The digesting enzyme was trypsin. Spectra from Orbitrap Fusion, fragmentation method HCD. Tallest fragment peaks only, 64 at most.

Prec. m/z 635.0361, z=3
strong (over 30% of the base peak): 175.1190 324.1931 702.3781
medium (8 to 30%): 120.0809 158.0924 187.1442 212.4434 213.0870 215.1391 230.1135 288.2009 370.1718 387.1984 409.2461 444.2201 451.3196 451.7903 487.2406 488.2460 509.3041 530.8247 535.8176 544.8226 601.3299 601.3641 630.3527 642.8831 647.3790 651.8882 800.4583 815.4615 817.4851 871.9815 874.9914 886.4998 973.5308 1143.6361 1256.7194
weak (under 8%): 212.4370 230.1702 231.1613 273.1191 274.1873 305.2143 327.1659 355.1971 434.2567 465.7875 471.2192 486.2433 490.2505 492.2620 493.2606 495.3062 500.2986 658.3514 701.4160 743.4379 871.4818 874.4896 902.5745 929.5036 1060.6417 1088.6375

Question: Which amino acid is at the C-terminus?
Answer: Arginine [R].

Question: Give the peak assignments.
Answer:
m/z 175.1190: y1
m/z 387.1984: y3
m/z 488.2460: y4
m/z 601.3299: y5
m/z 702.3781: y6
m/z 815.4615: y7
m/z 886.4998: y8
m/z 973.5308: y9
m/z 1143.6361: y11
m/z 1256.7194: y12
m/z 231.1613: b1^2+
m/z 647.3790: b3
m/z 324.1931: b3^2+
m/z 817.4851: b5
m/z 409.2461: b5^2+
m/z 465.7875: b6^2+
m/z 509.3041: b7^2+
m/z 1088.6375: b8
m/z 544.8226: b8^2+
m/z 601.3641: b9^2+
m/z 651.8882: b10^2+
m/z 158.0924: y1-NH3
m/z 273.1191: y2-NH3
m/z 370.1718: y3-NH3
m/z 471.2192: y4-NH3
m/z 630.3527: b3-NH3
m/z 743.4379: b4-NH3
m/z 800.4583: b5-NH3
m/z 500.2986: b7-H2O^2+
m/z 535.8176: b8-H2O^2+
m/z 642.8831: b10-H2O^2+
m/z 1060.6417: a8
m/z 187.1442: int LT-CO
m/z 213.0870: int PD
m/z 215.1391: int LT
m/z 305.2143: whole tag

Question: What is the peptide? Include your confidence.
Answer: (tmtpro)-RADIGISALTITPDR (confident, 99%)

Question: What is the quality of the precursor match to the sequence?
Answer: +0.3 ppm, based on a calculated m/z of 635.0359.

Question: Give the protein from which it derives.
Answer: Glutamate receptor ionotropic, delta-2 (Grid2, Q63226), residues 516 to 530.

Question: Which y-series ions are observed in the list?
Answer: y1, y3, y4, y5, y6, y7, y8, y9, y11 and y12.

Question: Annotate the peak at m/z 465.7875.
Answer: The signal at m/z 465.7875 corresponds to b6^2+, namely the first 6 residues (RADIGI), charge 2+.